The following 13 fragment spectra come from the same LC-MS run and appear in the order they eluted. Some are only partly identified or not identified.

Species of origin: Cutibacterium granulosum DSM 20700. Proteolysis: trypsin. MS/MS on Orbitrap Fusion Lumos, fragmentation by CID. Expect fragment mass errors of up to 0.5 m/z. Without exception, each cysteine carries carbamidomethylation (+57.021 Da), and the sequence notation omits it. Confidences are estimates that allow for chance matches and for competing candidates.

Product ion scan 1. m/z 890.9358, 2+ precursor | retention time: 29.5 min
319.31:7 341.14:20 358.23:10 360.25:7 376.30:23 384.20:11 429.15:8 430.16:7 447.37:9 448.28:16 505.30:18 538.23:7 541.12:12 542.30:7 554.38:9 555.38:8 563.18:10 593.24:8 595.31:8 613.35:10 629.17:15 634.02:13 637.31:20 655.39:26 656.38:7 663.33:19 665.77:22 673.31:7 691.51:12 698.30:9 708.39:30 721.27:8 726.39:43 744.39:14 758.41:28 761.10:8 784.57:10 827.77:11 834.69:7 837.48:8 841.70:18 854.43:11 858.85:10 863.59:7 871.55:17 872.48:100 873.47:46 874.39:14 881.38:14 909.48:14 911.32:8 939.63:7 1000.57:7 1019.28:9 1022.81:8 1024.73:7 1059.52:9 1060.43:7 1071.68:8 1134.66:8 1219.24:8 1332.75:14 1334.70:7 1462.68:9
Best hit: SRGNTIELGMSADETAK picked at isotope +1 (confident, 99%)
Explained intensity: 19%
Backbone bonds with an ion: 6 of 16
Observed mass: 1779.857 Da (M+1 peak)
Matched peaks: y3 at 319.31 | y4 at 448.28 | y5 at 563.18 | y7 at 721.27 | y9 at 909.48 | b7 at 758.41 | b8 at 871.55 | b10 at 1059.52 | b13 at 1332.75 | y11-NH3 at 1134.66 | y14-NH3 at 1462.68 | b8-NH3 at 854.43 | precursor-H2O^2 at 881.38 | b10 13C at 1060.43

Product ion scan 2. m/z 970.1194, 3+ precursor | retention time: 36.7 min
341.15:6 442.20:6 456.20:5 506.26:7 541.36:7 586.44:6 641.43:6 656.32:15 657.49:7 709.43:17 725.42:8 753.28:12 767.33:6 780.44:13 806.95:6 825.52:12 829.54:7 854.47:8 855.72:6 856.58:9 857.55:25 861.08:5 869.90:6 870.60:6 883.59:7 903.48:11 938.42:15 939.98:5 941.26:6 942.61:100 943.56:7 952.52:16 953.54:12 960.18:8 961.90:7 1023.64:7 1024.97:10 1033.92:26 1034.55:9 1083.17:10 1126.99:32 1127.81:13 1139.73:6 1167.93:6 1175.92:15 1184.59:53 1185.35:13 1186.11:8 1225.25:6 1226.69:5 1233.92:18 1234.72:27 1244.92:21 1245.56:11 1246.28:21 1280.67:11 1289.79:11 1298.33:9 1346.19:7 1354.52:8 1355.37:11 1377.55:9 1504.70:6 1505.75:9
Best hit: TVLQVDSVEGN[Deamidated]DVNCHCTVAGPVGDHK (possible, 60%); else TVLQVDSVEGNDVN[Deamidated]CHCTVAGPVGDHK (unlikely, 30%)
Same sequence; the site is what is uncertain.
Observed mass: 2907.336 Da
Matched peaks (first sequence): y4 at 456.20 | y7 at 709.43 | y8 at 780.44 | y16^2 at 883.59 | y17^2 at 941.26 | y19^2 at 1033.92 | y21^2 at 1126.99 | y22^2 at 1184.59 | y23^2 at 1233.92 | y24^2 at 1298.33 | y25^2 at 1354.52 | y25^3 at 903.48 | b4 at 442.20 | b5 at 541.36 | b6 at 656.32 | y14-H2O^2 at 767.33 | y19-H2O^2 at 1024.97 | y23-H2O^2 at 1225.25 | b7-H2O at 725.42 | b8-NH3 at 825.52 | b6 13C at 657.49

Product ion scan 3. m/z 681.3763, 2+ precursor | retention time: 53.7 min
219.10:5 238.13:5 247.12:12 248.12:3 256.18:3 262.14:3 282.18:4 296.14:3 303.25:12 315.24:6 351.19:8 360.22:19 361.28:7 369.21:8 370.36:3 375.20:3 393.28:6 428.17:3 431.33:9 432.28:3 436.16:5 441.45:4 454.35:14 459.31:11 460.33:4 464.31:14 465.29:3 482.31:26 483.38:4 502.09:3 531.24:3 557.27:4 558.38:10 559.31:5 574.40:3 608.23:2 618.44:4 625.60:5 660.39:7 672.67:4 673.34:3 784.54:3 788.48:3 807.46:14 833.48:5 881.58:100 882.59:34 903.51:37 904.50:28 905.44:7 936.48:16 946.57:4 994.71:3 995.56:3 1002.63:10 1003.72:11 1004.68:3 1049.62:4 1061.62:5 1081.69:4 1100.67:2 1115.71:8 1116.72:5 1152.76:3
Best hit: FVLVN[Deamidated]GEQVISR (confident, 99%)
Explained intensity: 26%
Backbone bonds with an ion: 6 of 11
From protein: 1,4-alpha-glucan branching enzyme (L860_03690, A0A9X5R455)
Observed mass: 1360.738 Da
Matched peaks: y2 at 262.14 | y3 at 375.20 | y7 at 788.48 | y8 at 903.51 | y9 at 1002.63 | y10 at 1115.71 | y10^2 at 558.38 | b2 at 247.12 | b3 at 360.22 | b4 at 459.31 | b5 at 574.40 | b10 at 1100.67 | b4-H2O at 441.45 | b5-NH3 at 557.27 | a2 at 219.10 | a4 at 431.33 | b4 13C at 460.33 | y10 13C at 1116.72

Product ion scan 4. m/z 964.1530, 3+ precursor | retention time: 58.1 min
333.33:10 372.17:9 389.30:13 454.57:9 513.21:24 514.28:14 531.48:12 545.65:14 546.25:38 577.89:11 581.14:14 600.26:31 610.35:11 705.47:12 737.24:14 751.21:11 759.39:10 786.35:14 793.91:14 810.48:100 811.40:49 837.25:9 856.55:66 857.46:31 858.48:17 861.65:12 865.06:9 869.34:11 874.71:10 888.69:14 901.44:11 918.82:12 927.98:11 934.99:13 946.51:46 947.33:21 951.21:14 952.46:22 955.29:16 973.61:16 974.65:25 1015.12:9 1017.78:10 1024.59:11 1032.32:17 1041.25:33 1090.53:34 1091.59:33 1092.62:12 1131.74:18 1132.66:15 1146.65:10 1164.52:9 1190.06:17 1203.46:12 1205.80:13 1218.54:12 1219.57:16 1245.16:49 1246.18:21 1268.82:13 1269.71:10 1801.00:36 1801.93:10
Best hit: HIFDPHNIMN[Deamidated]PGVLVDPHPVEENIR (possible, 45%); else HIFDPHN[Deamidated]IMNPGVLVDPHPVEENIR (unlikely, 30%); else other (unlikely, 25%)
Same sequence; the site is what is uncertain.
Observed mass: 2889.437 Da
Matched peaks (first sequence): y4 at 531.48 | y6 at 759.39 | y7 at 856.55 | y9 at 1090.53 | y9^2 at 546.25 | y10 at 1205.80 | y21^2 at 1190.06 | y24^3 at 918.82 | b4 at 513.21 | b5 at 610.35 | b7 at 861.65 | b8 at 974.65 | b13^2 at 737.24 | b16 at 1801.00 | b22^2 at 1245.16 | y7 13C at 857.46 | b16 13C at 1801.93

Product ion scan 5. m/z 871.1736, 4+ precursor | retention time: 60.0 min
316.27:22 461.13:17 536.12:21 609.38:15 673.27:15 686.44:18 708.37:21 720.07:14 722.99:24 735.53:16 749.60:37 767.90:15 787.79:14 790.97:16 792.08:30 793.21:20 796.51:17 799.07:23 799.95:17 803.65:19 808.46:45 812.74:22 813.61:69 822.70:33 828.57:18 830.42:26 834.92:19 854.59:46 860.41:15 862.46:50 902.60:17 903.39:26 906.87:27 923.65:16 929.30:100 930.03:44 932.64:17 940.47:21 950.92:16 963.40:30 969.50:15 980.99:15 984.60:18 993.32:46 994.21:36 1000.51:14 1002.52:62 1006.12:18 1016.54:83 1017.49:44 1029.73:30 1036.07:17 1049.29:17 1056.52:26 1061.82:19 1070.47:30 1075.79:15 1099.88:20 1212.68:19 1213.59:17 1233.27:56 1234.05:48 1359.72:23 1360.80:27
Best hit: ADEYDATHLPVFHQIEGLCVDRDVTMAHLK picked at isotope +1 (likely, 75%); else other (unlikely, 25%)
Observed mass: 3480.665 Da (M+1 peak)
Matched peaks: y9 at 1070.47 | y12^2 at 722.99 | y16^2 at 929.30 | y17^2 at 993.32 | y18^2 at 1061.82 | y18^3 at 708.37 | y21^2 at 1233.27 | y21^3 at 822.70 | y25^3 at 963.40 | b3 at 316.27 | b8 at 903.39 | b9 at 1016.54 | b11 at 1212.68 | b12 at 1359.72 | b4-H2O at 461.13 | y22^3 or b15-H2O^2 at 860.41 | b9 13C at 1017.49 | b11 13C at 1213.59

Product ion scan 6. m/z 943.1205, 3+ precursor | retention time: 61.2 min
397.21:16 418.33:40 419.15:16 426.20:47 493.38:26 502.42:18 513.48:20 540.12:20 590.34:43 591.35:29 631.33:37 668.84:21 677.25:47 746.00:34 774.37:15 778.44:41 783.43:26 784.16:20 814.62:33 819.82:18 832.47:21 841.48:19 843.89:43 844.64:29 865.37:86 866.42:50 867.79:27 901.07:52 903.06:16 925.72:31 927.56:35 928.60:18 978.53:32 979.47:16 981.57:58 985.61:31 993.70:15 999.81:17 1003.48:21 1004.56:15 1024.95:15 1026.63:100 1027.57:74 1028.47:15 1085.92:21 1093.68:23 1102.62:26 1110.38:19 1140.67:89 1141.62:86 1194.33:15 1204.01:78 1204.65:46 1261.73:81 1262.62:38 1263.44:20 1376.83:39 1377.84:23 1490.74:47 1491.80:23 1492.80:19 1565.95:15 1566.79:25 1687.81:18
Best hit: AGTHSVNFLVNPVNDPADLSTSGDGWR picked at isotope +1 (probable, 95%)
Explained intensity: 60%
Backbone bonds with an ion: 13 of 26
Observed mass: 2826.340 Da (M+1 peak)
Matched peaks: y3 at 418.33 | y5 at 590.34 | y6 at 677.25 | y7 at 778.44 | y8 at 865.37 | y9 at 978.53 | y10 at 1093.68 | y12 at 1261.73 | y12^2 at 631.33 | y13 at 1376.83 | y14 at 1490.74 | y14^2 at 746.00 | y16^2 at 843.89 | y17^2 at 901.07 | b9 at 927.56 | b10 at 1026.63 | b11 at 1140.67 | b13^2 at 668.84 | b15 at 1565.95 | b15^2 at 783.43 | b17^2 at 867.79 | b19^2 at 981.57 | b20^2 at 1024.95 | b15-H2O^2 at 774.37 | y8 13C at 866.42 | b9 13C at 928.60 | y9 13C at 979.47 | b10 13C at 1027.57 | y12 13C at 1262.62 | y13 13C at 1377.84 | y14 13C at 1491.80

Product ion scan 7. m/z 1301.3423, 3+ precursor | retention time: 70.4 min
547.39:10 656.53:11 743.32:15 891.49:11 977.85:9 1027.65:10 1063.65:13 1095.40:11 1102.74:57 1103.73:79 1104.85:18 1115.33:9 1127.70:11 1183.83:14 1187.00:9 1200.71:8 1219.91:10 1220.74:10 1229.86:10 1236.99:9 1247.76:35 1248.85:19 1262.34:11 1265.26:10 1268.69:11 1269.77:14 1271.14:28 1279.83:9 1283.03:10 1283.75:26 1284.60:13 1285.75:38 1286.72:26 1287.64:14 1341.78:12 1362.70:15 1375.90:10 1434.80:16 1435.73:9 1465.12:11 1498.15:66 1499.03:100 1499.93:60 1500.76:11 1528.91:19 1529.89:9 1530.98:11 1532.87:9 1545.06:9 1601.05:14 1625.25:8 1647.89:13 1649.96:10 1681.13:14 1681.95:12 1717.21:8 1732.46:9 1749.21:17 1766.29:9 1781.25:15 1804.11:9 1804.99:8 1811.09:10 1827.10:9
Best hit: LKVTVN[Deamidated]DVAYDVDVDVDKTPNAPLAPIM[Oxidation]FGGGSGPALK picked at isotope +1 (likely, 80%); else other (unlikely, 20%)
Observed mass: 3901.005 Da (M+1 peak)
Matched peaks: y13 at 1247.76 | y16 at 1528.91 | y19 at 1811.09 | y23^2 at 1127.70 | y27^2 at 1341.78 | y33^2 at 1681.13 | y35^2 at 1781.25 | y36^3 at 1220.74 | b6 at 656.53 | b14 at 1532.87 | b15 at 1647.89 | y13 13C at 1248.85 | y16 13C at 1529.89

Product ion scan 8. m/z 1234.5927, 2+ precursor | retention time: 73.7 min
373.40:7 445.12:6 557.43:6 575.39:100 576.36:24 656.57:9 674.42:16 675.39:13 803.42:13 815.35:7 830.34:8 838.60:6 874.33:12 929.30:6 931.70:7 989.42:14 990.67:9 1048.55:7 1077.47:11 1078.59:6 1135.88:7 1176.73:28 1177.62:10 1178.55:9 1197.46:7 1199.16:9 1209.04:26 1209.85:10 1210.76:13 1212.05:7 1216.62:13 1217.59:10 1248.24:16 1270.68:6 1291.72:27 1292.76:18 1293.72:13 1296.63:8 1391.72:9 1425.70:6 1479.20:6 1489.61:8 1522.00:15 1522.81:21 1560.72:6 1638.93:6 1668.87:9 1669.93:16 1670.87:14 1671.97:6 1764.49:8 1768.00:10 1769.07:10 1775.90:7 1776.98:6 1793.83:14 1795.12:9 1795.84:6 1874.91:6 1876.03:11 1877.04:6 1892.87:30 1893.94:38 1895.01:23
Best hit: LGEEGVDVFMVDSTN[Deamidated]AEVPGFVR (probable, 95%)
Explained intensity: 41%
Backbone bonds with an ion: 10 of 22
From protein: Ribonuclease J (rnj, U1EUU8)
Observed mass: 2467.171 Da
Matched peaks: y5 at 575.39 | y6 at 674.42 | y7 at 803.42 | y8 at 874.33 | y9 at 989.42 | y13 at 1391.72 | y14 at 1522.81 | y15 at 1669.93 | b10 at 1077.47 | b11 at 1176.73 | b12 at 1291.72 | y6-H2O at 656.57 | b18-H2O at 1876.03 | y5 13C at 576.36 | b10 13C at 1078.59 | y15 13C at 1670.87 | b18-H2O 13C at 1877.04

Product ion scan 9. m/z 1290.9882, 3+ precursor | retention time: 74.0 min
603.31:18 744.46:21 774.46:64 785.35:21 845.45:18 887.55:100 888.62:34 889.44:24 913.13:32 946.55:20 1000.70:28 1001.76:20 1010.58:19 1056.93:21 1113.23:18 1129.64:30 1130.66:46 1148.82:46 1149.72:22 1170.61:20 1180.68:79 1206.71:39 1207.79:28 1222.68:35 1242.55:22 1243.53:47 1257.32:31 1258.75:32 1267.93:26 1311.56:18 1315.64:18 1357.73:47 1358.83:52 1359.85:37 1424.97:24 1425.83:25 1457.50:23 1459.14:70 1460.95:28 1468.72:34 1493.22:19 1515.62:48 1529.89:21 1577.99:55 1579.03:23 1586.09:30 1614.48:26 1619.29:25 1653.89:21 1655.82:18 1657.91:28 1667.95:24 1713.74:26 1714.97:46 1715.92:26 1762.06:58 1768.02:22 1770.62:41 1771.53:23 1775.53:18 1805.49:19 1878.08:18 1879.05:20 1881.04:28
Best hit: FALPNSTILIHQ[Deamidated]PAMGQATYGQATDIEILDNEIQR picked at isotope +1 (likely, 70%); else FALPNSTILIHQPAMGQATYGQ[Deamidated]ATDIEILDNEIQR picked at isotope +1 (unlikely, 10%); else other (unlikely, 20%)
Observed mass: 3869.943 Da (M+1 peak)
Matched peaks (first sequence): y6 at 774.46 | y7 at 887.55 | y8 at 1000.70 | y9 at 1129.64 | y11 at 1357.73 | y13 at 1529.89 | y14 at 1657.91 | y15 at 1714.97 | y16 at 1878.08 | y23^2 at 1267.93 | y26^2 at 1457.50 | y32^3 at 1180.68 | b18^2 at 946.55 | b23^2 at 1206.71 | b24^2 at 1257.32 | b33-H2O^2 at 1775.53 | y7 13C at 888.62 | y8 13C at 1001.76 | y15 13C at 1715.92 | y16 13C at 1879.05

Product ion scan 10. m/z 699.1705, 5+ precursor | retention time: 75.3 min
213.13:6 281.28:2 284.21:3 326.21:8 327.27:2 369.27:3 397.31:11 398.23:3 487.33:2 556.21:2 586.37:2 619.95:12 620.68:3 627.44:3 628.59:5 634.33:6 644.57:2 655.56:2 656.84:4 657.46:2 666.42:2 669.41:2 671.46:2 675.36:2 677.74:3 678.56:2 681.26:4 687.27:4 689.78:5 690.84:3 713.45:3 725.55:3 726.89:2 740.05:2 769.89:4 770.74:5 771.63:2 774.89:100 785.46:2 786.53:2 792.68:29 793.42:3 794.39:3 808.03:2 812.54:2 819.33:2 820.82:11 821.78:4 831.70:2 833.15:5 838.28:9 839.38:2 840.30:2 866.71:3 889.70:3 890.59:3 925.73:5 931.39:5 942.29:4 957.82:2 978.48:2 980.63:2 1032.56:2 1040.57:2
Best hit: LVIAPQDGWPGMLEALLTHHLDAGGMTVHLAAR picked at isotope +1 (probable, 85%); else other (unlikely, 15%)
Explained intensity: 10%
Backbone bonds with an ion: 5 of 32
Observed mass: 3490.816 Da (M+1 peak)
Matched peaks: y6 at 666.42 | b2 at 213.13 | b3 at 326.21 | b4 at 397.31 | b8 at 794.39 | b4 13C at 398.23

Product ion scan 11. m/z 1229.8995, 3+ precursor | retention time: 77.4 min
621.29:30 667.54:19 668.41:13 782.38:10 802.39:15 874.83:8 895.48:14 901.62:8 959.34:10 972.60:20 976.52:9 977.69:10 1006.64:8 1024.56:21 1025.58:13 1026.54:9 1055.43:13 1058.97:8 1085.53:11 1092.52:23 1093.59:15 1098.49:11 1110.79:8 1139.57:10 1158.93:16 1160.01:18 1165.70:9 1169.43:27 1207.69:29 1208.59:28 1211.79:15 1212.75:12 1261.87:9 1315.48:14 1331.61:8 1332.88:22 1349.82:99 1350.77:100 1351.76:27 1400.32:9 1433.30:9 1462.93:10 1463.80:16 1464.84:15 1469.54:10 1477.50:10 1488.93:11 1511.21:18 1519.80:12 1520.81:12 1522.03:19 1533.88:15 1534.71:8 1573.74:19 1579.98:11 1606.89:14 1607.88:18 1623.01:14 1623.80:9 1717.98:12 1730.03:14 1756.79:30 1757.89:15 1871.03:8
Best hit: FRSDDEKVDDWGEWWQSGLPLDEIDTYLDR picked at isotope +2 (probable, 85%); else FRSDDEKVDDWGEWWQ[Deamidated]SGLPLDEIDTYLDR picked at isotope +1 (unlikely, 10%)
Deamidation and a 13C precursor both add about 1 Da.
Explained intensity: 45%
Backbone bonds with an ion: 14 of 29
From protein: CRISPR-associated protein CasA (L860_05635, A0A9X5LVB2)
Observed mass: 3686.677 Da (M+2 peak)
Matched peaks (first sequence): y5 at 667.54 | y6 at 782.38 | y7 at 895.48 | y8 at 1024.56 | y9 at 1139.57 | y11 at 1349.82 | y12 at 1462.93 | y13 at 1519.80 | y14 at 1606.89 | b5 at 621.29 | b8 at 977.69 | b9 at 1092.52 | b10 at 1207.69 | b15^2 at 976.52 | b19^2 at 1169.43 | y8-H2O at 1006.64 | b22^2 or y11-H2O at 1331.61 | y8 13C at 1025.58 | b9 13C at 1093.59 | y11 13C at 1350.77 | y13 13C at 1520.81

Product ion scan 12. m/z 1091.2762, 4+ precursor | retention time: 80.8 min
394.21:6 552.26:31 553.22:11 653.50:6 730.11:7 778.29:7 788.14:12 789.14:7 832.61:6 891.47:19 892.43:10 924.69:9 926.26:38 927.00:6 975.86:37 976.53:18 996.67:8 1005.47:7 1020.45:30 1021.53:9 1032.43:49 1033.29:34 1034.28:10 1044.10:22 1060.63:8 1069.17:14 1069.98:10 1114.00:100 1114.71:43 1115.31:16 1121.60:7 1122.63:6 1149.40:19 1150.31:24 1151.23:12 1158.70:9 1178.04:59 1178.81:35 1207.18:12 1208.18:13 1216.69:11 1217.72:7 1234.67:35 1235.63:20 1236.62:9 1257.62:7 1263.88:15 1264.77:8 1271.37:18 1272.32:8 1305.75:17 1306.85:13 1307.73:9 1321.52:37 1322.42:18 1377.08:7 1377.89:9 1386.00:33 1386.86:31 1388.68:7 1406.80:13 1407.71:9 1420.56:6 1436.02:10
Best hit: no confident match
Observed mass: 4361.076 Da

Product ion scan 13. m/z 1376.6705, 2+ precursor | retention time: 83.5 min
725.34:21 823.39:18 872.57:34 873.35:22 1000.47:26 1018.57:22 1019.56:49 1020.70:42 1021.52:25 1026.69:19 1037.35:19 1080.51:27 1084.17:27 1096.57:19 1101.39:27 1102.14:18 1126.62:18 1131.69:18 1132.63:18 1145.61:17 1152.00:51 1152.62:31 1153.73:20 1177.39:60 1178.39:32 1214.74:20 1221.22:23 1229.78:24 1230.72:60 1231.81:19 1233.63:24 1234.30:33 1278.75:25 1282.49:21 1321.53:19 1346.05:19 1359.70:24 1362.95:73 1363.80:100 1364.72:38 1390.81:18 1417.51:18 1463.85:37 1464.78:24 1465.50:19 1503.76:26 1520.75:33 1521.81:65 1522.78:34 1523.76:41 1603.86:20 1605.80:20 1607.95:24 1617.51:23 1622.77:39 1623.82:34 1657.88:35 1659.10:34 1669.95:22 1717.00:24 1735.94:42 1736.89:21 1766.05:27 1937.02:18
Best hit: none found
Observed mass: 2751.326 Da